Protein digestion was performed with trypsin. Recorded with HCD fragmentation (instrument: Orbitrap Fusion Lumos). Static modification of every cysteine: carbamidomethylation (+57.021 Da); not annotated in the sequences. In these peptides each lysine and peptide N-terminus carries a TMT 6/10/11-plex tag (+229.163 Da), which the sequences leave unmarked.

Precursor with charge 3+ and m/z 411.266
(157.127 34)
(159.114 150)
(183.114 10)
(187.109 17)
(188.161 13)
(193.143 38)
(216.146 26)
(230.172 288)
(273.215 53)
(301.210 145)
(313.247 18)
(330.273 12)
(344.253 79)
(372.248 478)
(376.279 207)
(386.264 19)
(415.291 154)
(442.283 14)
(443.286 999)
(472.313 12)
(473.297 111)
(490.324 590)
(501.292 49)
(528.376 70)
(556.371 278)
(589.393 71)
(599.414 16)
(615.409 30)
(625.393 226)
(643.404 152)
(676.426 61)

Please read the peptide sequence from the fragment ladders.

For the precursor at m/z 411.266 in charge state 3+, the neutral mass is 1230.776 Da.

The y ladder begins at 19.018 (water plus a proton) and is read from the C-terminus:
y1 376.279: +357.261 = K(+229.16)
y2 490.324: +114.045 = N
y3 589.393: +99.069 = V
y4 676.426: +87.033 = S
Last y -> MH+ (whole peptide): 555.36 = an unresolved gap

b ladder (N-terminus first), start = proton (1.007):
b1 301.210: +300.203 = A with the terminal +229.16
b2 372.248: +71.038 = A
b3 443.286: +71.038 = A
b4 556.371: +113.085 = L/I
b5 643.404: +87.033 = S
Remaining mass between the last b ion and MH+ - H2O: 570.37 = an unresolved gap

The peptide AAAISVNK is the match, with a theoretical mass of 1230.770 Da. Note that the steps do not separate L from I.

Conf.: 99%
Matched peaks:
159.114 → internal-SV-CO
187.109 → internal-SV
230.172 → whole tag
273.215 → a1
301.210 → b1
344.253 → a2
372.248 → b2
376.279 → y1
415.291 → a3
443.286 → b3
472.313 → y2-H2O
473.297 → y2-NH3
490.324 → y2
528.376 → a4
556.371 → b4
589.393 → y3
615.409 → a5
625.393 → b5-H2O
643.404 → b5
676.426 → y4